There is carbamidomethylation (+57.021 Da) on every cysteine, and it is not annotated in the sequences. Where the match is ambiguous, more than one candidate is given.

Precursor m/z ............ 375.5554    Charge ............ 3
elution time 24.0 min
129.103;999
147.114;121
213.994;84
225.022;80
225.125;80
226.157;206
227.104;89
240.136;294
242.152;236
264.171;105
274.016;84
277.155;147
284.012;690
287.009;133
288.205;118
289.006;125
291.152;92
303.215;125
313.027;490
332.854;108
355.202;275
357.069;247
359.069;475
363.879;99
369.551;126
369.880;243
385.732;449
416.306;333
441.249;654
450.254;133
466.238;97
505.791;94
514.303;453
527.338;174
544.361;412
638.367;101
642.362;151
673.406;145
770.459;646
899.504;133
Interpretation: PKEPEQLRK
Confidence: very strong, 99%
PTMs: none; Chemical formula: C49H85N15O15; Monoisotopic mass: 1123.6350 Da; Precursor error: +8.4 ppm; Bond coverage: 8 of 8; Precursor neutral mass: 1123.644 Da; Stretches of unproven order: none
Marked peaks:
129.103;999 <y1-H2O>
147.114;121 <y1>
213.994;84 <unassigned>
225.022;80 <unassigned>
225.125;80 <unassigned>
226.157;206 <b2>
227.104;89 <int(EP)>
240.136;294 <unassigned>
242.152;236 <int(QL)>
264.171;105 <y4-NH3²⁺>
274.016;84 <unassigned>
277.155;147 <unassigned>
284.012;690 <unassigned>
287.009;133 <unassigned>
288.205;118 <unassigned>
289.006;125 <unassigned>
291.152;92 <b5²⁺>
303.215;125 <y2>
313.027;490 <unassigned>
332.854;108 <unassigned>
355.202;275 <b3>
357.069;247 <unassigned>
359.069;475 <unassigned>
363.879;99 <unassigned>
369.551;126 <precursor-H2O³⁺>
369.880;243 <precursor-NH3³⁺>
385.732;449 <y6²⁺>
416.306;333 <y3>
441.249;654 <y7-H2O²⁺>
450.254;133 <y7²⁺>
466.238;97 <unassigned>
505.791;94 <y8-NH3²⁺>
514.303;453 <y8²⁺>
527.338;174 <y4-NH3>
544.361;412 <y4>
638.367;101 <unassigned>
642.362;151 <unassigned>
673.406;145 <y5>
770.459;646 <y6>
899.504;133 <y7>

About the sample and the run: The sample was obtained from Homo sapiens. Fragmentation was carried out by HCD.